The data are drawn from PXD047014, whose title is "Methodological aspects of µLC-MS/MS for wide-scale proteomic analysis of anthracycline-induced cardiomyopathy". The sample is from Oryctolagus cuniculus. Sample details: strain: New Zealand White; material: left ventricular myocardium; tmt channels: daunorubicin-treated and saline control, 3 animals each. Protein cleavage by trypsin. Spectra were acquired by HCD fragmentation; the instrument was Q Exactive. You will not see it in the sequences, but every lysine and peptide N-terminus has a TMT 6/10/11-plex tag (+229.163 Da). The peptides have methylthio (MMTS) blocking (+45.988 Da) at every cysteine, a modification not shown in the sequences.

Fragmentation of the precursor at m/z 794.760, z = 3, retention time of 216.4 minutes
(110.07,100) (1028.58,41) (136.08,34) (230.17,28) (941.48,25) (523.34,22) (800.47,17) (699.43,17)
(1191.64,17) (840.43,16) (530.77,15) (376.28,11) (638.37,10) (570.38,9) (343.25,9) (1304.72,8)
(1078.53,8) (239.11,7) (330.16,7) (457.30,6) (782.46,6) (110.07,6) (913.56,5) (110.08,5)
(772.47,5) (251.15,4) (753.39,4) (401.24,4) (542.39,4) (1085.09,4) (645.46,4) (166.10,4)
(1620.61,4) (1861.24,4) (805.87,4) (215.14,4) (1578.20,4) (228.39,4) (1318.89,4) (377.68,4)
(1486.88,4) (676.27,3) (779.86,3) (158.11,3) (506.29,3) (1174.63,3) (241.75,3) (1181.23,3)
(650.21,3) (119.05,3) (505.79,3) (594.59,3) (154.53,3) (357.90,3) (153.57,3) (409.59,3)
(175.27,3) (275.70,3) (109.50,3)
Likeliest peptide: LNLETIDYLHTSDDFK
Reliability: 99%
PTMs: only the fixed ones; Elemental formula: C102[13C]8H170N22[15N]2O34; Theoretical neutral mass: 2381.2520 Da; Share of listed intensity explained: 80%; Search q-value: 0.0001; From protein: Galectin (LGALS1, G1TPZ1); Position in protein: 112-127; Residues whose order the peaks leave open: none
Assignments: 110.07 H immonium, 136.08 Y immonium, 215.14 internal-TI, 230.17 tag ion, 239.11 internal-HT, 251.15 internal-LH, 330.16 internal-TID, 343.25 b1, 376.28 y1, 457.30 b2, 523.34 y2, 530.77 y7-H2O 2+, 542.39 a3, 570.38 b3, 638.37 y3, 699.43 b4, 753.39 y4, 772.47 a5, 782.46 b5-H2O, 800.47 b5, 840.43 y5, 913.56 b6, 941.48 y6, 1028.58 b7, 1078.53 y7, 1174.63 b8-NH3, 1191.64 b8, 1304.72 b9